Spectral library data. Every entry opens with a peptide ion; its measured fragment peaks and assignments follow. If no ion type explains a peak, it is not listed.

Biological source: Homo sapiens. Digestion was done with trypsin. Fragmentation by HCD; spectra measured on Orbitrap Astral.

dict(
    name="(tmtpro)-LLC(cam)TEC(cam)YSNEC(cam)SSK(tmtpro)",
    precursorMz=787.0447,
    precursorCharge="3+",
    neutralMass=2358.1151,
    ms2={136.075: (1000, "immonium Y"), 244.091: (179, "internal NE"), 296.105: (152, "internal C(cam)Y-CO"), 305.214: (161, "intact tag"), 324.100: (73, "internal C(cam)Y"), 384.206: (106, "y4-H2O++"), 390.301: (144, "a1"), 418.298: (706, "b1"), 451.321: (975, "y1"), 503.394: (78, "a2"), 520.336: (80, "y2-H2O"), 531.381: (812, "b2"), 538.349: (589, "y2"), 625.384: (597, "y3"), 691.414: (660, "b3"), 764.463: (83, "a4"), 785.413: (447, "y4"), 792.469: (170, "b4"), 896.447: (92, "y5-H2O"), 921.499: (291, "b5"), 1011.470: (214, "y6-NH3"), 1028.516: (301, "y6"), 1053.537: (400, "a6"), 1063.521: (104, "b6-H2O"), 1081.533: (578, "b6"), 1098.494: (76, "y7-NH3"), 1115.524: (92, "y7"), 1244.610: (95, "b7"), 1313.614: (102, "b8-H2O"), 1445.683: (82, "b9")}
)
Certainty: very strong

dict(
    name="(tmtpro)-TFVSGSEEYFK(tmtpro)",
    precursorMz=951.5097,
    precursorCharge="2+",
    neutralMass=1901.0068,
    ms2={120.081: (189, "immonium F"), 136.075: (284, "immonium Y"), 305.214: (719, "intact tag"), 406.264: (755, "b1"), 451.319: (547, "y1"), 525.334: (364, "a2"), 535.322: (296, "b2-H2O"), 553.330: (901, "b2"), 598.390: (738, "y2"), 624.405: (264, "a3"), 652.400: (1000, "b3"), 739.429: (275, "b4"), 761.448: (372, "y3"), 796.448: (152, "b5"), 872.485: (274, "y4-H2O"), 890.494: (109, "y4"), 942.504: (111, "parent-H2O++"), 1012.519: (390, "b7"), 1141.566: (600, "b8"), 1163.590: (250, "y7"), 1304.635: (388, "b9"), 1423.697: (170, "a10"), 1451.699: (112, "b10"), 1496.752: (242, "y10")}
)
Certainty: very strong

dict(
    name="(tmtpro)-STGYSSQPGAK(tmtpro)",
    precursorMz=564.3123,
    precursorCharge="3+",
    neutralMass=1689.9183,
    ms2={136.075: (672, "immonium Y"), 155.081: (175, "internal PG"), 216.099: (78, "internal SQ"), 305.214: (328, "intact tag"), 338.719: (373, "y4++"), 392.246: (273, "b1"), 451.317: (426, "y1"), 522.355: (405, "y2"), 550.316: (623, "b3"), 579.377: (771, "y3"), 676.429: (1000, "y4"), 685.385: (314, "a4"), 713.377: (669, "b4"), 782.396: (171, "b5-H2O"), 800.406: (229, "b5"), 859.445: (163, "a6"), 869.434: (182, "b6-H2O"), 887.438: (94, "b6"), 987.505: (86, "a7"), 1015.502: (363, "b7")}
)
Certainty: very strong

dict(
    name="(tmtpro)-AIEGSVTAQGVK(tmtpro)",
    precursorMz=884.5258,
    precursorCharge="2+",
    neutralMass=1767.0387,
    ms2={243.135: (68, "internal IE"), 305.212: (563, "intact tag"), 348.256: (103, "a1"), 376.252: (996, "b1"), 451.318: (1000, "y1"), 489.334: (482, "b2"), 550.388: (402, "y2"), 607.405: (460, "y3"), 618.380: (232, "b3"), 675.402: (162, "b4"), 735.468: (265, "y4"), 762.432: (587, "b5"), 806.501: (307, "y5"), 843.501: (64, "b6-H2O"), 861.503: (240, "b6"), 875.510: (129, "parent-H2O++"), 876.013: (248, "parent-NH3++"), 907.551: (639, "y6"), 962.546: (183, "b7"), 1015.588: (79, "b8-H2O"), 1033.589: (69, "b8"), 1143.641: (168, "b9-H2O"), 1150.670: (391, "y9"), 1161.639: (74, "b9"), 1218.669: (283, "b10"), 1279.739: (172, "y10")}
)
Certainty: very strong

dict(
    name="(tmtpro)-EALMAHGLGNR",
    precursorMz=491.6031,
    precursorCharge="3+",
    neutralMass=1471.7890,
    ms2={110.071: (988, "immonium H"), 112.086: (66, "immonium R-NH3"), 143.117: (21, "internal GL-CO"), 158.092: (23, "y1-NH3"), 171.112: (21, "internal GL"), 175.119: (139, "y1"), 181.108: (38, "internal AH-CO"), 195.087: (86, "internal HG"), 209.103: (64, "internal AH"), 228.134: (16, "internal GLG"), 266.124: (39, "internal AHG"), 272.135: (44, "y2-NH3"), 289.162: (16, "y2"), 305.215: (19, "intact tag"), 308.170: (38, "internal HGL"), 316.167: (18, "internal ALM"), 318.664: (15, "y6-NH3++"), 327.177: (360, "y6++"), 329.157: (47, "y3-NH3"), 340.142: (21, "internal MAH"), 346.182: (103, "y3"), 362.695: (19, "y7++"), 406.263: (17, "a1"), 428.216: (22, "y8++"), 434.257: (166, "b1"), 442.241: (24, "y4-NH3"), 459.266: (193, "y4"), 477.297: (41, "a2"), 479.258: (63, "b6++"), 499.263: (113, "y5-NH3"), 505.293: (524, "b2"), 507.770: (34, "b7++"), 516.288: (1000, "y5"), 520.273: (15, "y10++"), 618.377: (809, "b3"), 636.318: (42, "y6-NH3"), 653.347: (353, "y6"), 707.353: (38, "y7-NH3"), 721.425: (48, "a4"), 724.383: (344, "y7"), 749.418: (405, "b4"), 792.457: (27, "a5"), 820.456: (236, "b5"), 855.423: (167, "y8"), 951.478: (13, "y9-NH3"), 968.503: (59, "y9"), 1039.542: (90, "y10")}
)
Certainty: very strong